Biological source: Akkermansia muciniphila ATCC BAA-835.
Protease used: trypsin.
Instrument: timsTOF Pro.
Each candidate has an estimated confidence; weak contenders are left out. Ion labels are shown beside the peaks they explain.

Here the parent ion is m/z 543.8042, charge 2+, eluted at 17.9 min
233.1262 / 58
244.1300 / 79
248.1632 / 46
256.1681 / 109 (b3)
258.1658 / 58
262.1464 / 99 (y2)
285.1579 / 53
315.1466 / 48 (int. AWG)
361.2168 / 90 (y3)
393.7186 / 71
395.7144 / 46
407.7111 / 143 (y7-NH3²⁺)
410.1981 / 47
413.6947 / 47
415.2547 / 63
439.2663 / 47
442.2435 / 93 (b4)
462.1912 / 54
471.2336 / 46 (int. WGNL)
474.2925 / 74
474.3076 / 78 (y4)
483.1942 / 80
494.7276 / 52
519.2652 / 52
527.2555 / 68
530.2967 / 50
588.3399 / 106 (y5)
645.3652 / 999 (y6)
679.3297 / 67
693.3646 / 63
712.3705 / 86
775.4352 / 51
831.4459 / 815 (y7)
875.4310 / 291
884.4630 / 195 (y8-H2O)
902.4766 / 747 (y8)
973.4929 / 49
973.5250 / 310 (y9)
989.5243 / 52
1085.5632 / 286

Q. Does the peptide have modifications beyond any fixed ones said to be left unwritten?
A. Nope.

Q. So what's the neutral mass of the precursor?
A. Take the m/z, subtract 1.00728, multiply what remains by 2, and you get 1085.594 Da.

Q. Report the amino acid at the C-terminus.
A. It is arginine (R).

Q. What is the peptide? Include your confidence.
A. LAAWGNLVSR (almost certain, 99%)